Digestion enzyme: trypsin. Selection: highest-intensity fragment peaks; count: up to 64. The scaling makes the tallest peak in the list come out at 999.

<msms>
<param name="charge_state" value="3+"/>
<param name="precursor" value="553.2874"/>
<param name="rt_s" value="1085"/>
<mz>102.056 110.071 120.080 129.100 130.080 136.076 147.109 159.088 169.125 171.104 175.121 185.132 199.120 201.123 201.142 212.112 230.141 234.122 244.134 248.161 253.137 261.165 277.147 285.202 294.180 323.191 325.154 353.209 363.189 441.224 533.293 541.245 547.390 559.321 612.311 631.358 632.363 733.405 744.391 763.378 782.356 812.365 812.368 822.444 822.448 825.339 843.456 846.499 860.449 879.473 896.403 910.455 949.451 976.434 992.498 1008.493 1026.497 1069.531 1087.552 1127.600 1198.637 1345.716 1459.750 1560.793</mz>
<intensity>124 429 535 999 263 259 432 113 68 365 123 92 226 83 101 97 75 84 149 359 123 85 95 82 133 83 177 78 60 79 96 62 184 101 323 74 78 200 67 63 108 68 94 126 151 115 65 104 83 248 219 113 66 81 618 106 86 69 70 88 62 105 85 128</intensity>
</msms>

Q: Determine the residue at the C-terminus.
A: Lysine, K.

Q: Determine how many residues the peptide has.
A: Peptide length = 16 residues.

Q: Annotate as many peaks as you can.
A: y2 +TK at 248.161; y3 +D at 363.189; y5 +VA at 533.293; y6 +V at 632.363; y7 +T at 733.405; y8 +L at 846.499; y11 +GSH at 1127.600; y12 +A at 1198.637; y13 +F at 1345.716; y14 +N at 1459.750; y15 +T at 1560.793; b8 at 812.368; b10 +LT at 1026.497; b10-H2O at 1008.493; imm. H at 110.071; imm. F at 120.080

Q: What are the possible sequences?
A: {"PTNFAGSHLTVVADTK": 0.99}

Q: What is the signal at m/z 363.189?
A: m/z 363.189 is identified as y3, representing the last 3 residues (DTK), charge 1+.

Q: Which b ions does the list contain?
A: b8 and b10.

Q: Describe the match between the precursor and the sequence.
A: Calculated m/z 553.2897 implies an error of -4.1 ppm.

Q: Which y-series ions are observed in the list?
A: y2, y3, y5, y6, y7, y8, y11, y12, y13, y14 and y15.